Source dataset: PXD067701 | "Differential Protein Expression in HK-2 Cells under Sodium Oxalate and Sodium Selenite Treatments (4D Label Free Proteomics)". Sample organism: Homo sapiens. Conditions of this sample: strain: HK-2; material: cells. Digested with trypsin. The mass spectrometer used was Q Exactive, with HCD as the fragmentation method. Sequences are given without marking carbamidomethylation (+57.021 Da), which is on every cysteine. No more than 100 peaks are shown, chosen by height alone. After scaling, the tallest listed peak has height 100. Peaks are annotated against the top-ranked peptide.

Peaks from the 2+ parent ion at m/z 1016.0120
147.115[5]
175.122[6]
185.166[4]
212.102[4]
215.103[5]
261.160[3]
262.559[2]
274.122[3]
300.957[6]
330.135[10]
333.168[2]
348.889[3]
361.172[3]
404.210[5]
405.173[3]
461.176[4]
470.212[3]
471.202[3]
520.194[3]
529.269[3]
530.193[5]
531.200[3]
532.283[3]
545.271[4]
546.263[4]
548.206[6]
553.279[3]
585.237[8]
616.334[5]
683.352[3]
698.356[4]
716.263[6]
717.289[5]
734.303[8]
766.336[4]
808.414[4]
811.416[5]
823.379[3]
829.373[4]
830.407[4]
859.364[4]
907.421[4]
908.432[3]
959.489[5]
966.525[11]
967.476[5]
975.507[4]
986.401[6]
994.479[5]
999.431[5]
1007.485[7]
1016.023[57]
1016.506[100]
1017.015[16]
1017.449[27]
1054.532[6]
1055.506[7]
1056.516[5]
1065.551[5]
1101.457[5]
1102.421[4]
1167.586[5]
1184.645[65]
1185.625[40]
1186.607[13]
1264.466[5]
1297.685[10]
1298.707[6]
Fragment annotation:
y1: 147.115
y2: 261.160
y5: 616.334
y10: 1184.645
y11: 1297.685
b2: 215.103
b3: 330.135
b4: 461.176
b5: 548.206
b6: 734.303
y10-NH3: 1167.586
b5-H2O: 530.193
b6-H2O: 716.263
b7-H2O: 829.373
precursor-NH3^2+: 1007.485
internal-DMSW: 520.194
b5-H2O iso1: 531.200
First choice: DVDMSWIPQETLNQINK [very high]
PTMs: none | Calculated mass: 2029.9779 Da | Backbone bonds with an ion: 9 of 16 | Protein match: Translocon-associated protein subunit alpha (SSR1, P43307) | Species: Homo sapiens | Peptide ends: one end was not made by the enzyme | Order not fixed by the main ion series: D1-V2, P8-L12, N13-I15